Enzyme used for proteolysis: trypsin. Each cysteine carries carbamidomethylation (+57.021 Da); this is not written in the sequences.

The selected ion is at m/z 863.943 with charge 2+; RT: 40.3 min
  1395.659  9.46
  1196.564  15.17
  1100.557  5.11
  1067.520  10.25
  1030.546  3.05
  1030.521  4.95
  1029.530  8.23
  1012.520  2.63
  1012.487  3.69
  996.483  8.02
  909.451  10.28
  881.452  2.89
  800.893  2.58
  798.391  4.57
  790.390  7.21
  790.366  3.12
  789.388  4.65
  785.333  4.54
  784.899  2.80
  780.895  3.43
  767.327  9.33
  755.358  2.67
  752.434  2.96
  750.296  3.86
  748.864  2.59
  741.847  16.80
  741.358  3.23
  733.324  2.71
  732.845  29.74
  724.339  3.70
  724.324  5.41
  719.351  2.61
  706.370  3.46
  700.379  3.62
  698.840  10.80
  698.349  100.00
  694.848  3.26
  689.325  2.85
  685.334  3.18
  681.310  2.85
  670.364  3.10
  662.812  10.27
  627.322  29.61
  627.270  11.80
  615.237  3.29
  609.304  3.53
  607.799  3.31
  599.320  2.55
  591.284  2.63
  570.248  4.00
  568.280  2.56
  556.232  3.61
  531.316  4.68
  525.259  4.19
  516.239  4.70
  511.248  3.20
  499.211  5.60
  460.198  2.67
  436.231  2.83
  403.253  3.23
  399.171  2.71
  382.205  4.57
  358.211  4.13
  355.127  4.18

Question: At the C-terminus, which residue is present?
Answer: Leucine or isoleucine (L/I)

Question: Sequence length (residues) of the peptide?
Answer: Number of residues: 16.

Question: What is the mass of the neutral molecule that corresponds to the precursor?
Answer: 1725.871 Da, i.e. (m/z − 1.00728) × 2.

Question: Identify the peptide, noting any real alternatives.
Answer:
#1 RNQDLAPNSAEQASIL	0.99

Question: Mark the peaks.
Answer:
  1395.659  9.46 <b13+>
  1196.564  15.17 <b11+>
  1100.557  5.11 <y11+>
  1067.520  10.25 <b10+>
  1030.546  3.05 <?>
  1030.521  4.95 <?>
  1029.530  8.23 <y10+>
  1012.520  2.63 <?>
  1012.487  3.69 <y10-NH3+>
  996.483  8.02 <b9+>
  909.451  10.28 <b8+>
  881.452  2.89 <a8+>
  800.893  2.58 <?>
  798.391  4.57 <b15++>
  790.390  7.21 <?>
  790.366  3.12 <?>
  789.388  4.65 <b15-H2O++>
  785.333  4.54 <?>
  784.899  2.80 <?>
  780.895  3.43 <?>
  767.327  9.33 <?>
  755.358  2.67 <?>
  752.434  2.96 <?>
  750.296  3.86 <?>
  748.864  2.59 <?>
  741.847  16.80 <b14++>
  741.358  3.23 <?>
  733.324  2.71 <?>
  732.845  29.74 <b14-H2O++>
  724.339  3.70 <?>
  724.324  5.41 <?>
  719.351  2.61 <?>
  706.370  3.46 <?>
  700.379  3.62 <?>
  698.840  10.80 <?>
  698.349  100.00 <b6+>
  694.848  3.26 <?>
  689.325  2.85 <b13-H2O++>
  685.334  3.18 <?>
  681.310  2.85 <?>
  670.364  3.10 <a6+>
  662.812  10.27 <b12++>
  627.322  29.61 <b5+>
  627.270  11.80 <internal PNSAEQ>
  615.237  3.29 <?>
  609.304  3.53 <b5-H2O+>
  607.799  3.31 <?>
  599.320  2.55 <?>
  591.284  2.63 <?>
  570.248  4.00 <?>
  568.280  2.56 <?>
  556.232  3.61 <?>
  531.316  4.68 <y5+>
  525.259  4.19 <b10-H2O++>
  516.239  4.70 <?>
  511.248  3.20 <?>
  499.211  5.60 <internal PNSAE>
  460.198  2.67 <?>
  436.231  2.83 <?>
  403.253  3.23 <y4+>
  399.171  2.71 <?>
  382.205  4.57 <?>
  358.211  4.13 <?>
  355.127  4.18 <?>

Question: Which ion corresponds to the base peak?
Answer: m/z 698.349 is identified as b6+, representing the first 6 residues (RNQDLA), charge 1+.

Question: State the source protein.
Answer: Interleukin enhancer-binding factor 2 (ILF2, Q12905), residues 60 to 75.

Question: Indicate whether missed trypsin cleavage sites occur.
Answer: The peptide has 1, after R1.